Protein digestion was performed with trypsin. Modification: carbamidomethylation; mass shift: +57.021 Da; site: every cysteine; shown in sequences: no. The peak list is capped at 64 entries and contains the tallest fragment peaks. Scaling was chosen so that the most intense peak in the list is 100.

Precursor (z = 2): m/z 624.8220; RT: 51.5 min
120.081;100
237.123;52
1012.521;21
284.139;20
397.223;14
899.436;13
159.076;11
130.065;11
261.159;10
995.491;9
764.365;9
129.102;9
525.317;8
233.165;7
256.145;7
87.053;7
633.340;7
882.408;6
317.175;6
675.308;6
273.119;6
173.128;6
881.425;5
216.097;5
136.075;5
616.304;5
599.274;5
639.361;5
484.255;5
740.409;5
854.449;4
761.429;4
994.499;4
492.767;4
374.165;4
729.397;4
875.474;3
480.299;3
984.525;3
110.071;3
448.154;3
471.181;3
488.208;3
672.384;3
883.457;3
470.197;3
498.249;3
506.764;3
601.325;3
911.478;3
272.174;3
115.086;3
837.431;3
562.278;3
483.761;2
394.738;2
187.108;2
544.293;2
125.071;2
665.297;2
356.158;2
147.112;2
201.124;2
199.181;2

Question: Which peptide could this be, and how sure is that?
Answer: TGNTNKPWLFA
Match confidence: high, 99%
Lower-ranked matches: none

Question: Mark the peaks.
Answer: 120.081 is immonium F, 159.076 is b(2), 216.097 is internal NT, 233.165 is internal LF-28, 237.123 is y(2), 256.145 is internal PW-28, 261.159 is internal LF, 273.119 is b(3), 284.139 is internal PW, 356.158 is b(4)-18, 374.165 is b(4), 397.223 is internal PWL, 470.197 is b(5)-18, 471.181 is b(5)-17, 488.208 is b(5), 498.249 is b(9)-17^2+, 506.764 is b(9)^2+, 525.317 is internal KPWL, 544.293 is internal PWLF, 599.274 is b(6)-17, 616.304 is b(6), 633.340 is y(5), 761.429 is y(6), 875.474 is y(7), 881.425 is b(8)-18, 882.408 is b(8)-17, 899.436 is b(8), 984.525 is a(9), 994.499 is b(9)-18, 995.491 is b(9)-17, 1012.521 is b(9)

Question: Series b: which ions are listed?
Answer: b2, b3, b4, b5, b6, b8 and b9.

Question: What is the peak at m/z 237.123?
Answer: m/z 237.123 is due to y(2), that is, the last 2 residues (FA), charge 1+.

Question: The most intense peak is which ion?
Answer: m/z 120.081 is labelled immonium F, which refers to the immonium ion of phenylalanine.